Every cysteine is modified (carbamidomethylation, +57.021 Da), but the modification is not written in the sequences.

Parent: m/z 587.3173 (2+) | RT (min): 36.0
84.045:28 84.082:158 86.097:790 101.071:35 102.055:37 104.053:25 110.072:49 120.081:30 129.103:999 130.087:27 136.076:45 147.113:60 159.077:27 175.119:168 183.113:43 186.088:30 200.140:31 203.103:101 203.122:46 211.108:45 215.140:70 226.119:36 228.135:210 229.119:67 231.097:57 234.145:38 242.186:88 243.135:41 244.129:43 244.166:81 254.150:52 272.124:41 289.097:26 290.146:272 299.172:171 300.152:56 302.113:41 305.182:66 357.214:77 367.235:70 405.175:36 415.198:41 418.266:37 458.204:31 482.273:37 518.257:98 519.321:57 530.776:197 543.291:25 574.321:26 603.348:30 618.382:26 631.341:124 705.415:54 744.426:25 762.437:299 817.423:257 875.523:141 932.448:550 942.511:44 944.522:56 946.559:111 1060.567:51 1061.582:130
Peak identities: 175.119 = y1 | 290.146 = y2 | 405.175 = y3 | 518.257 = y4 | 631.341 = y5 | 817.423 = y6 | 932.448 = y7 | 530.776 = y8++ | 242.186 = b2 | 357.214 = b3 | 543.291 = b4 | 229.119 = int LD | 244.129 = int KD | 302.113 = int DW | 415.198 = int DWI | 84.082 = Imm-K-NH3 | 86.097 = Imm-L/I
Candidate sequences:
1. IKDWILDDR (confident, 99%)
Precursor mass error: +0.9 ppm; Backbone bonds with an ion: 8 of 8; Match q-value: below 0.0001; Measured neutral mass: 1172.620 Da
Apparently also in the isolation window: INALGSVTIASK, charge 2, m/z 587.35; its peaks: 147.113 = y1 | 228.135 = b2 | 234.145 = y2 | 299.172 = b3 | 305.182 = y3 | 418.266 = y4 | 519.321 = y5 | 618.382 = y6 | 705.415 = y7 | 762.437 = y8 | 875.523 = y9 | 946.559 = y10

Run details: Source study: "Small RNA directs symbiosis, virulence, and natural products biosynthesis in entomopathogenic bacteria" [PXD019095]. Species sampled: Photorhabdus laumondii. The peptides come from proteins digested with trypsin. Instrument | Q Exactive.